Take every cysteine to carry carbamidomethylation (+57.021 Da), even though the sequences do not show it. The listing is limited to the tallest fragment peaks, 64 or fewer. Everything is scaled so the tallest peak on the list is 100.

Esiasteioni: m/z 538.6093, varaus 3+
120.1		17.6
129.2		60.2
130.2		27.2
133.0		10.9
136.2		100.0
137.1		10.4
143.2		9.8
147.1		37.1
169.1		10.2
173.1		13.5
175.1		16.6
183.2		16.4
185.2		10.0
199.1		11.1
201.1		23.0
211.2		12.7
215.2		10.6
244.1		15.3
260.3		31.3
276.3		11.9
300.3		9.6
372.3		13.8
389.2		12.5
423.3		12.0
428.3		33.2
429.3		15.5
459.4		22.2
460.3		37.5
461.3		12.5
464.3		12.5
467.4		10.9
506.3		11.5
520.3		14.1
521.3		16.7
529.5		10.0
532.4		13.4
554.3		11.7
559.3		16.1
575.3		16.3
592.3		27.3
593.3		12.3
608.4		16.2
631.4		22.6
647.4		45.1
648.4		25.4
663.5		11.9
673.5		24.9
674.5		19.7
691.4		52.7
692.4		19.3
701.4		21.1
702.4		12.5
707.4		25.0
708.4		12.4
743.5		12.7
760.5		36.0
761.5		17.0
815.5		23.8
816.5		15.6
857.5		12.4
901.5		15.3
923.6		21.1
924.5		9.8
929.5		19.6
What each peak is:
- y1+ +K, 147.1
- y2+ +L, 260.3
- y3+ +E, 389.2
- y4+ +A, 460.3
- y5+ +V, 559.3
- y6+ +N, 673.5
- y7+ +S, 760.5
- y8+ +Y, 923.6
- b5+, 592.3
- b6+ +V, 691.4
- y1-H2O+, 129.2
- b5-NH3+, 575.3
- y13++ or y7-NH3+, 743.5
- immonium Y, 136.2
- y4+ M+1, 461.3
- b5+ M+1, 593.3
- b6+ M+1, 692.4
- y7+ M+1, 761.5
- y8+ M+1, 924.5
Hits:
#1 KNEYGVYSNVAELK (98%)
Modified residues: none; Molecular formula: C72H112N18O24; Explained intensity: 43%; Bond coverage: 9 of 13; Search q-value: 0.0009; Source protein: Peptidase S1 domain-containing protein (A0A913XZD4); Residues: 253-266; Order taken from the database: K1-G5

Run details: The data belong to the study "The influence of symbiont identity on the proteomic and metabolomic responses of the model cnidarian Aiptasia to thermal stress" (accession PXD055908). Origin (species): Exaiptasia diaphana. Conditions of this sample: material: host tissue fraction (symbionts removed). The protease here was trypsin. The instrument was Orbitrap Fusion Lumos, and the fragmentation method was HCD. Fragment m/z values are accurate only to about 0.5.